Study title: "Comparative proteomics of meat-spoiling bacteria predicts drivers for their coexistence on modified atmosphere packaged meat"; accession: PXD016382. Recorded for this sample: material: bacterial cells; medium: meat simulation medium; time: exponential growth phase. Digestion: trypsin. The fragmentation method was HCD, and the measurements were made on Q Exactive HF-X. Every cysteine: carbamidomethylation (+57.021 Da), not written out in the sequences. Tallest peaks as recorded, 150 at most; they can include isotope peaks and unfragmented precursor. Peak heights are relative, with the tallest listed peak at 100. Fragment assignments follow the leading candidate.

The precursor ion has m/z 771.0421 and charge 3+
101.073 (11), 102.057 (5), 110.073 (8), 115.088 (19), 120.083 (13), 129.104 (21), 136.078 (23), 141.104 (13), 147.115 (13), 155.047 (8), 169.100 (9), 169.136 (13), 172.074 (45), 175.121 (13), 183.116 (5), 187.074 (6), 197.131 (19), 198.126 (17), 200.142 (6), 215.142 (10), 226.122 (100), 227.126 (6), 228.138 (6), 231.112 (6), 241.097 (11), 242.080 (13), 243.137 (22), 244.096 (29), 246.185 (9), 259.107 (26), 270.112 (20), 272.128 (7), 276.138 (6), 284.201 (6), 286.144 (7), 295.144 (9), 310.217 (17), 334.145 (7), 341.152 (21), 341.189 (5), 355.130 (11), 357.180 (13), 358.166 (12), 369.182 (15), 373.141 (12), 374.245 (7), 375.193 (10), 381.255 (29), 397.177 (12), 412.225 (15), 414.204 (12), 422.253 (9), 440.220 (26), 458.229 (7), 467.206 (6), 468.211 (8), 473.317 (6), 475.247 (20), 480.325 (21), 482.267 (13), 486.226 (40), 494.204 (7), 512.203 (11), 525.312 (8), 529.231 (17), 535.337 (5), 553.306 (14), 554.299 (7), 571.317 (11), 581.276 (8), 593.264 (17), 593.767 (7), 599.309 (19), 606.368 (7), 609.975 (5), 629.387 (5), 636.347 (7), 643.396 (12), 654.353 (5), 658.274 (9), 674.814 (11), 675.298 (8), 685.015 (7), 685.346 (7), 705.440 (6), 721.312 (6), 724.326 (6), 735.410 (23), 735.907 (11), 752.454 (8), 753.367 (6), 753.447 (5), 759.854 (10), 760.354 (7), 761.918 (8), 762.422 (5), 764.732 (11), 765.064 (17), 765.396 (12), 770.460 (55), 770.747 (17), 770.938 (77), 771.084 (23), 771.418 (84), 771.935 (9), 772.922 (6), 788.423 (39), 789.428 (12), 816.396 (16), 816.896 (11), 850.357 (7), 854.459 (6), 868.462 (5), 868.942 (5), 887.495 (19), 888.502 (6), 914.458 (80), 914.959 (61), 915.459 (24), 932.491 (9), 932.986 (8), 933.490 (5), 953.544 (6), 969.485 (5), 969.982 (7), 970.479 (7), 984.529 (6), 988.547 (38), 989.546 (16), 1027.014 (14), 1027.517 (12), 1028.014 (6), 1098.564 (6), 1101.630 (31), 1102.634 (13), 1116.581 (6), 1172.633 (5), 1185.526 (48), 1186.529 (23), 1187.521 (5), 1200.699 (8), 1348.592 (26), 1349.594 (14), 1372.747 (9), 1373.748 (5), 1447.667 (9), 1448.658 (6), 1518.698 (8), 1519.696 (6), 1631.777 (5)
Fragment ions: 101.073 imm Q, 102.057 imm E, 110.073 imm H, 136.078 imm Y, 155.047 b2-NH3, 172.074 b2, 175.121 y1, 231.112 a3, 241.097 b3-H2O, 242.080 b3-NH3, 259.107 b3, 284.201 int(VLA), 310.217 int(PVL), 381.255 int(PVLA), 475.247 y3, 480.325 int(PVLAV), 581.276 b6, 593.264 y9²⁺, 593.767 y9²⁺ isotope, 606.368 int(PQPVLA), 685.015 y17³⁺, 685.346 y17³⁺ isotope, 721.312 y5, 759.854 y12²⁺, 760.354 y12²⁺ isotope, 816.396 y13²⁺, 816.896 y13²⁺ isotope, 850.357 y6, 914.458 y15²⁺, 914.959 y15²⁺ isotope, 915.459 y15²⁺ 2nd isotope, 969.485 y16-H2O²⁺, 969.982 y16-NH3²⁺, 970.479 y16-NH3²⁺ isotope, 1027.014 y17²⁺, 1027.517 y17²⁺ isotope, 1028.014 y17²⁺ 2nd isotope, 1185.526 y9, 1186.529 y9 isotope, 1348.592 y10, 1349.594 y10 isotope, 1447.667 y11, 1448.658 y11 isotope, 1518.698 y12, 1519.696 y12 isotope, 1631.777 y13
Ranked matches: {"NGSPQPVLAVYPTHEMDWNR": "90%"}
Modified residues: none
Chemical formula: C102H151N29O31S
Mass error: +8.4 ppm
Bonds covered: 13 of 19
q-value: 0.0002
Species: Carnobacterium maltaromaticum
Observed mass: 2310.104 Da
Residues the ladder does not order: N1-G2, P4-Q5, P12-H14, M16-D17, W18-N19
Probable second peptide in the scan: APGDVLTVGEEVQVK/2 at m/z 770.93, with 147.115 y1, 169.100 b2, 226.122 b3, 246.185 y2, 341.152 b4, 374.245 y3, 440.220 b5, 473.317 y4, 553.306 b6, 654.353 b7, 788.423 y7, 887.495 y8, 988.547 y9, 1101.630 y10, 1200.699 y11, 1372.747 y13